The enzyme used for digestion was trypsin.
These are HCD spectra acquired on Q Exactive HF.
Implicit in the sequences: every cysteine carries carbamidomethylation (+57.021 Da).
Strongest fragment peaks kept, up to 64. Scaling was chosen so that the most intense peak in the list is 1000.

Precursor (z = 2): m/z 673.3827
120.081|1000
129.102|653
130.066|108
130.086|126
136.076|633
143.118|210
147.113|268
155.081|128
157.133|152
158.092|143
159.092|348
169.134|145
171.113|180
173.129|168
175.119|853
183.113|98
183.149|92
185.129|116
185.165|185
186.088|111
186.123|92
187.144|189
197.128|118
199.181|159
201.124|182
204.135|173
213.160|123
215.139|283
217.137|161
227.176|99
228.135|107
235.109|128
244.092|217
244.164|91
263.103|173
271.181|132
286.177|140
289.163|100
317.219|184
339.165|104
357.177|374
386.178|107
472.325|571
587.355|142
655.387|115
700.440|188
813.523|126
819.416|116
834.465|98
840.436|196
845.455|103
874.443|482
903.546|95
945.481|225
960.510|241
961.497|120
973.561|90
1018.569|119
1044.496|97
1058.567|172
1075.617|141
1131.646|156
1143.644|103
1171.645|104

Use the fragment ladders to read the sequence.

The precursor, m/z 673.3827 with charge state 2+, has neutral mass 1344.751 Da.

Series: y; read from: C-terminus; start: water plus a proton (19.018):
y1 175.119: +156.101 = R
y(n) 472.325: +297.206 = a gap of unknown composition
y(n) 587.355: +115.030 = D
y(n) 700.440: +113.085 = L/I
y(n) 813.523: +113.083 = L/I
y(n) 1075.617: +262.094 = a mass that would fit D + F, or M + M
From the end of the y ladder to the whole peptide (MH+): 270.14 = a mass that would fit N + R

b ions read from the N-terminal end; the starting point is a proton (1.007):
b(n) 386.178: +385.171 = a gap of unknown composition
b(n) 874.443: +488.265 = a gap of unknown composition
b(n) 945.481: +71.038 = A
b(n) 1058.567: +113.086 = L/I
b(n) 1171.645: +113.078 = L/I
Between the last b ion and the whole peptide (MH+ - H2O): 156.10 = R

Joining the ladders at b 386.178 and y 1075.617: 115.03 = D
Joining the ladders at b 386.178 and y 813.523: 147.06 = F

These steps get as far as {270.14}DFLLDALLR, leaving the gaps open. Each L may be isoleucine.

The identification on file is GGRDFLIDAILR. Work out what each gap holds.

270.14: GGR, 270.144 by calculation
The peptide's calculated mass is 1344.751 Da.

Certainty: 99%
Fragment matches:
| m/z | ion |
|---|---|
| 175.119 | y1 |
| 472.325 | y4 |
| 587.355 | y5 |
| 700.440 | y6 |
| 813.523 | y7 |
| 1075.617 | y9 |
| 386.178 | b4 |
| 874.443 | b8 |
| 945.481 | b9 |
| 1058.567 | b10 |
| 1171.645 | b11 |
| 158.092 | y1-NH3 |
| 271.181 | y2-NH3 |
| 120.081 | imm(F) |